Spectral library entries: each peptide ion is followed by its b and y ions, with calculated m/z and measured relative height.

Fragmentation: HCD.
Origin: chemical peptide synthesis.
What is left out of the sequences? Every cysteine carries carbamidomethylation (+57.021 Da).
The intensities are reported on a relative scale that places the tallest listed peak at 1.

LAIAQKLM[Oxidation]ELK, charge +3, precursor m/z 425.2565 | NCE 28
[147.113]=0.21 <y(1)>
[185.128]=0.64 <b(2)>
[260.197]=0.18 <y(2)>
[298.213]=0.04 <b(3)>
[389.231]=0.10 <y(6)(2+)>
[389.239]=0.10 <y(3)>
[453.260]=0.13 <y(7)(2+)>
[488.778]=0.91 <y(8)(2+)>
[536.275]=0.06 <y(4)>
[545.320]=1.00 <y(9)(2+)>
[580.839]=0.74 <y(10)(2+)>
[649.359]=0.22 <y(5)>
[777.454]=0.23 <y(6)>
[905.512]=0.09 <y(7)>
[976.550]=0.12 <y(8)>

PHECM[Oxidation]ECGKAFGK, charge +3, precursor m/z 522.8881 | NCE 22
[147.113]=0.06 <y(1)>
[204.134]=0.05 <y(2)>
[235.119]=0.41 <b(2)>
[384.197]=0.09 <y(7)(2+)>
[400.639]=0.07 <b(6)(2+)>
[522.236]=0.96 <y(9)(2+)>
[602.251]=0.10 <y(10)(2+)>
[607.356]=0.10 <y(6)>
[666.773]=1.00 <y(11)(2+)>
[710.776]=0.18 <b(12)(2+)>
[735.302]=0.40 <y(12)(2+)>
[800.270]=0.07 <b(6)>

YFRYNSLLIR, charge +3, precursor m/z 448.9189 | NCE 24
[144.605]=0.01 <y(2)(2+)>
[175.119]=0.09 <y(1)>
[201.147]=0.05 <y(3)(2+)>
[234.124]=0.01 <b(3)(2+)>
[257.689]=0.02 <y(4)(2+)>
[288.203]=0.25 <y(2)>
[301.205]=0.01 <y(5)(2+)>
[311.139]=0.02 <b(2)>
[315.655]=0.01 <b(4)(2+)>
[372.677]=0.04 <b(5)(2+)>
[401.287]=1.00 <y(3)>
[416.193]=0.10 <b(6)(2+)>
[467.240]=0.03 <b(3)>
[472.735]=0.01 <b(7)(2+)>
[514.371]=0.20 <y(4)>
[517.809]=0.35 <y(8)(2+)>
[529.277]=0.01 <b(8)(2+)>
[591.343]=0.73 <y(9)(2+)>
[601.403]=0.11 <y(5)>
[630.303]=0.02 <b(4)>
[715.446]=0.01 <y(6)>
[744.346]=0.06 <b(5)>
[831.378]=0.17 <b(6)>
[878.509]=0.01 <y(7)>
[944.462]=0.04 <b(7)>
[1057.547]=0.01 <b(8)>

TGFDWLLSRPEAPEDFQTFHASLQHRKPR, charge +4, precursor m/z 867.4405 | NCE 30
[159.076]=0.28 <b(2)>
[175.119]=0.04 <y(1)>
[272.172]=0.09 <y(2)>
[306.145]=0.17 <b(3)>
[400.267]=0.03 <y(3)>
[410.571]=0.02 <y(10)(3+)>
[411.246]=0.02 <y(6)(2+)>
[421.172]=0.49 <b(4)>
[493.276]=0.02 <y(12)(3+)>
[511.304]=0.02 <y(8)(2+)>
[546.823]=0.07 <y(9)(2+)>
[584.985]=0.04 <y(14)(3+)>
[607.251]=0.18 <b(5)>
[615.352]=0.11 <y(10)(2+)>
[687.346]=0.05 <b(12)(2+)>
[688.887]=0.08 <y(11)(2+)>
[698.692]=0.21 <y(17)(3+)>
[720.335]=0.16 <b(6)>
[722.371]=0.06 <y(18)(3+)>
[739.410]=0.22 <y(12)(2+)>
[797.737]=0.05 <y(20)(3+)>
[803.440]=0.10 <y(13)(2+)>
[833.419]=0.06 <b(7)>
[849.770]=0.17 <y(21)(3+)>
[876.974]=0.25 <y(14)(2+)>
[878.781]=0.52 <y(22)(3+)>
[916.476]=1.00 <y(23)(3+)>
[934.487]=0.14 <y(15)(2+)>
[954.170]=0.89 <y(24)(3+)>
[999.009]=0.07 <y(16)(2+)>
[1016.197]=0.52 <y(25)(3+)>
[1047.535]=0.21 <y(17)(2+)>
[1054.539]=0.52 <y(26)(3+)>
[1076.552]=0.06 <b(9)>
[1083.054]=0.10 <y(18)(2+)>
[1098.214]=0.03 <b(28)(3+)>
[1103.562]=0.15 <y(27)(3+)>
[1122.569]=0.09 <y(28)(3+)>
[1196.101]=0.15 <y(20)(2+)>
[1373.685]=0.06 <b(12)>

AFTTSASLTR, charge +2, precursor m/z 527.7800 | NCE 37
[175.119]=0.19 <y(1)>
[219.113]=0.35 <b(2)>
[276.167]=0.12 <y(2)>
[320.160]=0.07 <b(3)>
[389.251]=0.06 <y(3)>
[421.208]=0.01 <b(4)>
[476.283]=0.27 <y(4)>
[492.261]=0.01 <y(9)(2+)>
[547.320]=0.32 <y(5)>
[634.352]=1.00 <y(6)>
[735.400]=0.60 <y(7)>
[836.447]=0.78 <y(8)>

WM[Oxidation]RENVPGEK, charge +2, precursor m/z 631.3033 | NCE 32
[147.113]=0.23 <y(1)>
[276.155]=0.09 <y(2)>
[333.177]=0.07 <y(3)>
[367.158]=0.02 <b(5)(2+)>
[430.230]=1.00 <y(4)>
[529.298]=0.04 <y(5)>
[558.251]=0.03 <b(9)(2+)>
[733.309]=0.08 <b(5)>
[832.377]=0.49 <b(6)>
[986.451]=0.04 <b(8)>
[1115.494]=0.10 <b(9)>

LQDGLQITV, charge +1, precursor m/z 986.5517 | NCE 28
[219.134]=0.10 <y(2)>
[242.150]=0.55 <b(2)>
[332.218]=0.03 <y(3)>
[357.177]=0.17 <b(3)>
[414.198]=0.97 <b(4)>
[460.277]=0.21 <y(4)>
[527.282]=1.00 <b(5)>
[573.361]=0.02 <y(5)>
[630.382]=0.01 <y(6)>
[655.341]=0.88 <b(6)>
[745.409]=0.04 <y(7)>
[768.425]=0.58 <b(7)>
[869.473]=0.16 <b(8)>
[873.468]=0.02 <y(8)>